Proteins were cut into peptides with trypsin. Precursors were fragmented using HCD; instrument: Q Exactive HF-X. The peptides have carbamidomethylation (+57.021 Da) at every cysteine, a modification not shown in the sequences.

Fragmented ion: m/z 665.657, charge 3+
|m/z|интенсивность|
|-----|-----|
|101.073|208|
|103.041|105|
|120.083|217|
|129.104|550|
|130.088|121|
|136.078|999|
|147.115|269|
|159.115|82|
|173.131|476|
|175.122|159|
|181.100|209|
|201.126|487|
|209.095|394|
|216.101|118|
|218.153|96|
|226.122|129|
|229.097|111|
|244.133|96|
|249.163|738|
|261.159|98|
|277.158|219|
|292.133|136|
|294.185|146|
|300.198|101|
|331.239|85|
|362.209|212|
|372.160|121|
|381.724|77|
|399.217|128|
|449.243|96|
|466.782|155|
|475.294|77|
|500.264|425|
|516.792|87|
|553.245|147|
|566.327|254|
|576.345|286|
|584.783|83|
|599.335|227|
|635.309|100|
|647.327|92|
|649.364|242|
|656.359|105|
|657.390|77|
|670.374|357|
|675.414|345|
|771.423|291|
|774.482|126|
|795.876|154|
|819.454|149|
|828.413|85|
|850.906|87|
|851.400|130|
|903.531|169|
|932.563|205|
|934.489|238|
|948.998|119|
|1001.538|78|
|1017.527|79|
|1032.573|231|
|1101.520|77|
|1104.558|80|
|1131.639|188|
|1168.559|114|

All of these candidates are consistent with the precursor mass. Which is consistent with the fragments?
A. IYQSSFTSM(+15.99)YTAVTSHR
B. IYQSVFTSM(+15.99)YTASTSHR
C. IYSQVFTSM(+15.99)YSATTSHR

Candidate A.

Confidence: high
Fragment annotation:
| m/z | ion |
|---|---|
| 101.07 | imm. Q |
| 120.08 | imm. F |
| 136.08 | imm. Y |
| 175.12 | y1 |
| 249.16 | a2 |
| 277.16 | b2 |
| 399.22 | y3 |
| 500.26 | y4 |
| 584.78 | y10²⁺ |
| 599.34 | y5 |
| 635.31 | y11²⁺ |
| 670.37 | y6 |
| 771.42 | y7 |
| 795.88 | y14²⁺ |
| 850.91 | y15-H2O²⁺ |
| 851.40 | y15-NH3²⁺ |
| 934.49 | y8 |
| 1017.53 | y9-CH4SO |
| 1104.56 | y10-CH4SO |
| 1168.56 | y10 |
Probable co-eluting peptide: SLVETDKIDLAK, 2+, precursor 666.38. Ions: y1 147.12, b2 201.13, y2 218.15, b3 300.20, y3 331.24, y8 903.53, y9 1032.57, y10 1131.64